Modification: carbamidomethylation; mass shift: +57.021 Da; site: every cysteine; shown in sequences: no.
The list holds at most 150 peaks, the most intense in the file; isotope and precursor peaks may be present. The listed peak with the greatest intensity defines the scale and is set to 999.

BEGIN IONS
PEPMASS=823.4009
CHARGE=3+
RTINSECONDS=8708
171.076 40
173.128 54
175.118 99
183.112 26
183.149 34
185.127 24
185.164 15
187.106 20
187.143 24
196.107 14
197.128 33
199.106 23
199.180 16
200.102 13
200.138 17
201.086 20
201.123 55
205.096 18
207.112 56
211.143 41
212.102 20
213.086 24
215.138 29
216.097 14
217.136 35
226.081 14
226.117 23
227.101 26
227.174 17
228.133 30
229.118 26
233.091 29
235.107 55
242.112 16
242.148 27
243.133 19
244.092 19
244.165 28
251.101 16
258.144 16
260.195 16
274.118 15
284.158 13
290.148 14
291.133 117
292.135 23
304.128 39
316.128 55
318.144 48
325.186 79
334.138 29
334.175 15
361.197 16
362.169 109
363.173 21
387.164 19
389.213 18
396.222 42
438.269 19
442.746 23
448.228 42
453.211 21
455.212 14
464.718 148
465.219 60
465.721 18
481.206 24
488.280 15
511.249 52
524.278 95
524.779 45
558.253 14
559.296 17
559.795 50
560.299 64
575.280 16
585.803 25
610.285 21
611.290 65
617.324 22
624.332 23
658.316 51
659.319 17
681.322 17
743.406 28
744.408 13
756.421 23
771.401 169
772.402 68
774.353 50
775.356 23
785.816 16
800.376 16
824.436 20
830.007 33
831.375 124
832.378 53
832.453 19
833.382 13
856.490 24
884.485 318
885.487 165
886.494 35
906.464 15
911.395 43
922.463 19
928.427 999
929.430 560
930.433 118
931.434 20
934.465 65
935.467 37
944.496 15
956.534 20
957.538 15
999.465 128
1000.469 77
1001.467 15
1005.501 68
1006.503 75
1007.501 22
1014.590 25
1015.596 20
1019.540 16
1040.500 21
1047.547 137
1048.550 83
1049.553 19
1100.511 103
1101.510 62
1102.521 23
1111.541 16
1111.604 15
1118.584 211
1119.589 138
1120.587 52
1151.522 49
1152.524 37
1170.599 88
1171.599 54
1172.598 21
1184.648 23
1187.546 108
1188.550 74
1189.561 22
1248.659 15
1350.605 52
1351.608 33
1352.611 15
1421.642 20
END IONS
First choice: IPVQADFLYAYSTAPGYYSWR
ID confidence: 99%
Calculated mass: 2467.1848 Da
Intensity explained: 69%
Bond coverage: 17 of 20
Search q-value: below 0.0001
Protein match: Caspase-3 (CASP3, A0A671VEE6)
Location: 200-220
Organism: Sparus aurata
Annotation: y(7)+ at 928.427, y(7)+ iso1 at 929.430, b(8)+ at 884.485, b(10)+ at 1118.584, b(7)+ at 771.401, b(8)+ iso1 at 885.487, y(7)++ at 464.718, b(10)+ iso1 at 1119.589, b(9)+ at 1047.547, y(8)+ at 999.465, y(6)+ at 831.375, y(7)+ iso2 at 930.433, y(10)+ at 1187.546, y(9)+ at 1100.511, y(1)+ at 175.118, b(9)+ iso1 at 1048.550, internal PVQ at 325.186, y(8)+ iso1 at 1000.469, y(10)+ iso1 at 1188.550, b(7)+ iso1 at 772.402, y(4)+ at 611.290, y(9)+ iso1 at 1101.510, y(7)++ iso1 at 465.219, internal YA-CO at 207.112, internal YA at 235.107, y(6)+ iso1 at 832.378, internal LYAY at 511.249, b(10)+ iso2 at 1120.587, y(11)+ at 1350.605, internal PVQADF at 658.316, y(5)+ at 774.353, internal PGY at 318.144, y(7)-NH3+ at 911.395, y(3)+ at 448.228, internal PVQA at 396.222, b(2)+ at 211.143, b(8)+ iso2 at 886.494, a(2)+ at 183.149, internal PV at 197.128, y(11)+ iso1 at 1351.608, internal VQ at 228.133, internal YS-H2O at 233.091, internal ADF at 334.138, a(7)+ at 743.406, a(8)+ at 856.490, internal PGYY at 481.206, y(5)+ iso1 at 775.356, internal APG at 226.117, b(6)+ at 624.332, y(9)+ iso2 at 1102.521, y(10)+ iso2 at 1189.561, y(7)+ iso3 at 931.434, y(12)+ at 1421.642, b(4)+ at 438.269, b(9)+ iso2 at 1049.553, y(7)++ iso2 at 465.721, internal VQ-CO at 200.138, internal PVQADF iso1 at 659.319, internal YS at 251.101, y(2)+ at 361.197, internal SW at 274.118, y(8)+ iso2 at 1001.467, y(11)+ iso2 at 1352.611, y(6)+ iso2 at 833.382, internal QA at 200.102, a(7)+ iso1 at 744.408

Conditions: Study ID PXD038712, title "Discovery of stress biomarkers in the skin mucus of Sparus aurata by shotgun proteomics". Taxonomy: Sparus aurata. Recorded for this sample: material: skin mucus; treatment: hypoxia. Protease used: trypsin. The mass spectrometer was Q Exactive.